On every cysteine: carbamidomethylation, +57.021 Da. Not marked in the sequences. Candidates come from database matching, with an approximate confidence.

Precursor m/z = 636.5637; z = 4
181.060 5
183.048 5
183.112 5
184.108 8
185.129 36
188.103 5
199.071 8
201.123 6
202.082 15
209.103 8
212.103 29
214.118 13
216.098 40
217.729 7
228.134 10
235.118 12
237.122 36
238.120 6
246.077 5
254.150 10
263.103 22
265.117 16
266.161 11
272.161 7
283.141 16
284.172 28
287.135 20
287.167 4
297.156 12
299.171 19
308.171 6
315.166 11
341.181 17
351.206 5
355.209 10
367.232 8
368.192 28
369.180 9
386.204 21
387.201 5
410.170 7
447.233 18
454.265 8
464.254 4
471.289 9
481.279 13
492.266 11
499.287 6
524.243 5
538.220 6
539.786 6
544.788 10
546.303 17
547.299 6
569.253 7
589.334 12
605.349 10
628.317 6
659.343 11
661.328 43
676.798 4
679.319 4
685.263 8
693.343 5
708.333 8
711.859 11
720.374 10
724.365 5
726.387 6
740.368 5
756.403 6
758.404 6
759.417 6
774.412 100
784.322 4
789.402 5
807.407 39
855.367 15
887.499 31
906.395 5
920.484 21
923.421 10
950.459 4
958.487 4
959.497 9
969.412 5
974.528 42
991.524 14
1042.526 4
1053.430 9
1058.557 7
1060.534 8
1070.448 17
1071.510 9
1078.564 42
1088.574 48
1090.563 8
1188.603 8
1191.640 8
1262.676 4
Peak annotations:
* 284.172 = y2
* 355.209 = y3
* 492.266 = y4
* 605.349 = y5
* 720.374 = y6
* 807.407 = y7
* 920.484 = y8
* 991.524 = y9
* 1078.564 = y10
* 539.786 = y10++
* 1191.640 = y11
* 1262.676 = y12
* 216.098 = b2
* 287.135 = b3
* 386.204 = b4
* 923.421 = b9
* 1070.448 = b10
* 676.798 = b13++
* 266.161 = y2-H2O
* 238.120 = y4-NH3++
* 789.402 = y7-H2O
* 1060.534 = y10-H2O
* 199.071 = b2-NH3
* 368.192 = b4-H2O
* 369.180 = b4-NH3
* 906.395 = b9-NH3
* 1053.430 = b10-NH3
* 188.103 = a2
* 254.150 = int(ALS-H2O)
* 272.161 = int(ALS)
* 283.141 = int(PNA)
* 299.171 = int(NAL)
* 308.171 = int(VAH)
Best candidate: TNAVAHVDDM[Oxidation]PNALSALSDLHAHK
Estimated confidence: 98%
PTMs: oxidation on M10; Formula: C107H171N33O37S; Calculated mass: 2542.2234 Da; Precursor error: +0.9 ppm; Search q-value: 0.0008; Protein: Hemoglobin subunit alpha (HBA1, P69905); Protein positions: 68-91; Taxon: Homo sapiens; Termini: one end was not made by the enzyme

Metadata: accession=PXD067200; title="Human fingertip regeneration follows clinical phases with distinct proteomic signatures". The sample under study is from Homo sapiens. For digestion, trypsin was used. Measurements were performed with Q Exactive HF as the instrument.